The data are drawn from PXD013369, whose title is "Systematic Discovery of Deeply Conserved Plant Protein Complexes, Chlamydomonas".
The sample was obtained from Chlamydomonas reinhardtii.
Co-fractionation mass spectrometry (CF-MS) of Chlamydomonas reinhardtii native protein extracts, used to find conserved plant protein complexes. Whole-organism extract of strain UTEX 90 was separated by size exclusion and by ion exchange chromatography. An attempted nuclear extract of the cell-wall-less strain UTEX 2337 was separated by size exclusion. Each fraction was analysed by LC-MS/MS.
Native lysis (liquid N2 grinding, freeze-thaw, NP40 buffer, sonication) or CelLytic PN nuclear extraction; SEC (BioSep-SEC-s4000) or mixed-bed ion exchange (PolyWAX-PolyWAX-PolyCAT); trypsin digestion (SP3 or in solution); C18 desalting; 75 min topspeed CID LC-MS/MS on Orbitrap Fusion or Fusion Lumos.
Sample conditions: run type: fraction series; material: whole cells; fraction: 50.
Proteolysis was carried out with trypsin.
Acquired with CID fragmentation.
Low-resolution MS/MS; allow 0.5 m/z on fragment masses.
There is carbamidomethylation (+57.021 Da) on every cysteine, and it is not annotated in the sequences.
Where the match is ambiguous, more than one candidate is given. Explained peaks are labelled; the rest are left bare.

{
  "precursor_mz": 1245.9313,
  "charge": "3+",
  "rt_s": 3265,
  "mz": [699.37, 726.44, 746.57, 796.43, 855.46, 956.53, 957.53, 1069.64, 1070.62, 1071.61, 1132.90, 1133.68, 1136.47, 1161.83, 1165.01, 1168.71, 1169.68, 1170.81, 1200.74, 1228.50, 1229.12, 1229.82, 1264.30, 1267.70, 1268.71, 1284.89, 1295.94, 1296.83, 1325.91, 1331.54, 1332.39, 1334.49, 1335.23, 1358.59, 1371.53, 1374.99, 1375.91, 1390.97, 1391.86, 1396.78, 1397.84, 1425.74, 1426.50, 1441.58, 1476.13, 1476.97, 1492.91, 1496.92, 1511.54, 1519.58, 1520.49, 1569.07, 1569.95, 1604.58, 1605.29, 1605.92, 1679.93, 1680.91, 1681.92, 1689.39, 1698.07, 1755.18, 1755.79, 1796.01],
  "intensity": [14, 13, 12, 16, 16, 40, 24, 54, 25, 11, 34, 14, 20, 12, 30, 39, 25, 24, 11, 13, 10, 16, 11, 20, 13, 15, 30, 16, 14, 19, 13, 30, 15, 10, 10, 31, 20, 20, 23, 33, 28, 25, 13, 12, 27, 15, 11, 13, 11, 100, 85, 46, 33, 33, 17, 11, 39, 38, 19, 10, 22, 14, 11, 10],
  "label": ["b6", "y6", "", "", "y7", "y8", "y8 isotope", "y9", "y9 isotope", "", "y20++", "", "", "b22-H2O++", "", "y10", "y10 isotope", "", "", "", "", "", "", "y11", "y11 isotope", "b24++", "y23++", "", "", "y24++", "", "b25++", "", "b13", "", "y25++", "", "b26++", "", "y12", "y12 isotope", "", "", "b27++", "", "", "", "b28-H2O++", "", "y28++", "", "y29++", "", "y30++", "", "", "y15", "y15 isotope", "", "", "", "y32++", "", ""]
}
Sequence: NLDWAVSTTSADPNPDEKDPSVEVVLTESDYTLK, very high
Mods: none | Calculated mass: 3734.7687 Da | Bond coverage: 17 of 33 | Neutral mass: 3734.772 Da